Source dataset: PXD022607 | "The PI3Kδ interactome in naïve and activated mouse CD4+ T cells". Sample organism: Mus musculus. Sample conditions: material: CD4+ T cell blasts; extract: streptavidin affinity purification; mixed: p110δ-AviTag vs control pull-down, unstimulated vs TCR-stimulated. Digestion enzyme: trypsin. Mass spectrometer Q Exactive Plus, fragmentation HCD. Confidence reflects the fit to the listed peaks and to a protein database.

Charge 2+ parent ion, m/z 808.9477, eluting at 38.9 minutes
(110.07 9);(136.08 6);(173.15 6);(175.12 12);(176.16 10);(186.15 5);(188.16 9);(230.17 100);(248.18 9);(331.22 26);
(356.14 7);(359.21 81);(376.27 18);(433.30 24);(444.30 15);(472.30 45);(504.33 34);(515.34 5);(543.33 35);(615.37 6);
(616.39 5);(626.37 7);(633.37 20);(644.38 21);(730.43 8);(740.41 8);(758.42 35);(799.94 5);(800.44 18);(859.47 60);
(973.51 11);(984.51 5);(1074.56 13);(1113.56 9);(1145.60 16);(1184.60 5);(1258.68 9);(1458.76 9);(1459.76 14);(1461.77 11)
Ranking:
1. (tmt)-EIATNPEEAGK(tmt) [99%]
Modifications: a TMT 6/10/11-plex tag on the N-terminus and a TMT 6/10/11-plex tag on K11 | Calculated mass: 1615.8823 Da | Precursor mass error: -0.9 ppm | Matched intensity: 87% | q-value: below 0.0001 | Source protein: Rho GTPase-activating protein 25 (Arhgap25, Q8BYW1) | Position in protein: 99-109 | Residues the ladder does not order: P6-E7
Annotation:
m/z 376.27: y1
m/z 433.30: y2
m/z 504.33: y3
m/z 633.37: y4
m/z 859.47: y6
m/z 973.51: y7
m/z 1074.56: y8
m/z 1145.60: y9
m/z 1258.68: y10
m/z 359.21: b1
m/z 472.30: b2
m/z 543.33: b3
m/z 644.38: b4
m/z 758.42: b5
m/z 984.51: b7
m/z 1113.56: b8
m/z 1184.60: b9
m/z 615.37: y4-H2O
m/z 626.37: b4-H2O
m/z 740.41: b5-H2O
m/z 331.22: a1
m/z 444.30: a2
m/z 515.34: a3
m/z 616.39: a4
m/z 730.43: a5
m/z 799.94: prec-H2O++
m/z 800.44: prec-NH3++
m/z 356.14: PEE internal
m/z 230.17: tag ion